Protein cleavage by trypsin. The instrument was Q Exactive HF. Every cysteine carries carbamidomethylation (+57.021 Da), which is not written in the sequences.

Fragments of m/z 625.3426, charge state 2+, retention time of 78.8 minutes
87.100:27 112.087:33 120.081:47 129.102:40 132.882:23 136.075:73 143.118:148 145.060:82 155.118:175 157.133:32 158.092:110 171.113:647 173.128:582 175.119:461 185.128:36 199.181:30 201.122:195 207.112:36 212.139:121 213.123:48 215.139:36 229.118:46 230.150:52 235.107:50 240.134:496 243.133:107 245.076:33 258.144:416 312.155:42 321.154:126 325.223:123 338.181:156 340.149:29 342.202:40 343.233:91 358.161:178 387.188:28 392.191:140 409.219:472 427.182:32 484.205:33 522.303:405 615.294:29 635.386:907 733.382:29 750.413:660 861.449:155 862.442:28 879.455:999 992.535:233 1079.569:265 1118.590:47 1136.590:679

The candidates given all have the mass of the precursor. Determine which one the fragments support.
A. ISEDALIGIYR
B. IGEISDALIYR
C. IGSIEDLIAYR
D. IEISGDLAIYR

C - IGSIEDLIAYR.

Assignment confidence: confident
Assigned peaks:
| m/z | ion |
|---|---|
| 112.087 | immonium R-NH3 |
| 136.075 | immonium Y |
| 143.118 | a2 |
| 145.060 | int(GS) |
| 157.133 | int(IA-CO) |
| 158.092 | y1-NH3 |
| 171.113 | b2 |
| 173.128 | int(SI-CO) |
| 175.119 | y1 |
| 185.128 | int(IA) |
| 201.122 | int(SI) |
| 207.112 | int(AY-CO) |
| 215.139 | int(IE-CO) |
| 229.118 | int(DL) |
| 230.150 | a3 |
| 235.107 | int(AY) |
| 240.134 | b3-H2O |
| 243.133 | int(IE) |
| 245.076 | int(ED) |
| 258.144 | b3 |
| 321.154 | y2-NH3 |
| 338.181 | y2 |
| 340.149 | int(IED-H2O) |
| 342.202 | int(DLI) |
| 358.161 | int(IED) |
| 387.188 | int(GSIE) |
| 392.191 | y3-NH3 |
| 409.219 | y3 |
| 522.303 | y4 |
| 615.294 | b6 |
| 635.386 | y5 |
| 733.382 | y6-NH3 |
| 750.413 | y6 |
| 861.449 | y7-H2O |
| 879.455 | y7 |
| 992.535 | y8 |
| 1079.569 | y9 |
| 1118.590 | y10-H2O |
| 1136.590 | y10 |